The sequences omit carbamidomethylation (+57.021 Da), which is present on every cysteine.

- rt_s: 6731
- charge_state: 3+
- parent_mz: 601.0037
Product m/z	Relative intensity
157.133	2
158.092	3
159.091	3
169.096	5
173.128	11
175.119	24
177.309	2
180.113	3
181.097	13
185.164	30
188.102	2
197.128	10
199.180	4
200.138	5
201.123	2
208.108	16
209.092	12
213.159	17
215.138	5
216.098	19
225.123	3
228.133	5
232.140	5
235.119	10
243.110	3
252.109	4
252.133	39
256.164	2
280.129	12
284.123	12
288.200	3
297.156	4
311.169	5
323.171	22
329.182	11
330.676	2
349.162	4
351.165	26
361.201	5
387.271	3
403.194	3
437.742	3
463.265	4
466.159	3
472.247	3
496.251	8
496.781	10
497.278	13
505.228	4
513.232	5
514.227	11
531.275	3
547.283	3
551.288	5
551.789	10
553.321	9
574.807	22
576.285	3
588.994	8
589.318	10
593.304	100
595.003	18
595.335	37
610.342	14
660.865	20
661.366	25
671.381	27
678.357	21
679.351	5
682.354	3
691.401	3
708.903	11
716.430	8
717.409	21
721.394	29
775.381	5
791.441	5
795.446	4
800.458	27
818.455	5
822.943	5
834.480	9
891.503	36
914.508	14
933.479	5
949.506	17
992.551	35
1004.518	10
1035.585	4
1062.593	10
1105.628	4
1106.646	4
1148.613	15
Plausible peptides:
- QPAALTNLTGIKPTYGR, 99%
Elemental formula: C80H133N23O24
Error: -0.1 ppm
Bonds covered: 13 of 16
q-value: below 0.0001
From protein: Glutamyl-tRNA(Gln) amidotransferase subunit A (gatA, Q9HVT8)
Location: 179-195
Protein's organism: Pseudomonas aeruginosa
Measured neutral mass: 1799.989 Da
Stretches of unproven order: Q1-A3, T14-Y15
Fragment assignments: y1-NH3 = 158.09, internal-PA = 169.10, y1 = 175.12, internal-TN-CO = 188.10, internal-LT-H2O = 197.13, internal-NL-CO = 200.14, b2-H2O = 208.11, b2-NH3 = 209.09, internal-LT = 215.14, internal-TN = 216.10, internal-NL = 228.13, y2 = 232.14, internal-AAL = 256.16, b3-NH3 = 280.13, b3 = 297.16, internal-LTN-H2O = 311.17, internal-LTN = 329.18, b4-NH3 = 351.17, y6++ = 361.20, y8-NH3++ = 437.74, b5-H2O = 463.27, y4 = 496.25, y9++ = 496.78, y10++ = 553.32, y5 = 593.30, prec-H2O+++ = 595.00, prec-H2O+++ M+1 = 595.34, y11++ = 610.34, y12++ = 660.87, y12++ M+1 = 661.37, b7-H2O = 678.36, y13++ = 717.41, y6 = 721.39, b8-H2O = 791.44, y7 = 834.48, y8 = 891.50, b10-H2O = 949.51, y9 = 992.55, b11-H2O = 1062.59, y10 = 1105.63

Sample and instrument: Sampled organism(s): Pseudomonas aeruginosa PAO1. Proteomic study of how zinc availability affects Pseudomonas aeruginosa, comparing cultures grown in M9 minimal medium with or without 14.2 µM added Zn2+. Strain MPAO1 and a cntM knockout unable to make the zinc-complexing metabolite pseudopaline were used, with biological triplicates analysed by both DDA and DIA. The sample: material: cells; medium: M9 minimal medium; time: 16 h (mid-log phase). Enzyme used for proteolysis: trypsin. Source instrument: Q Exactive.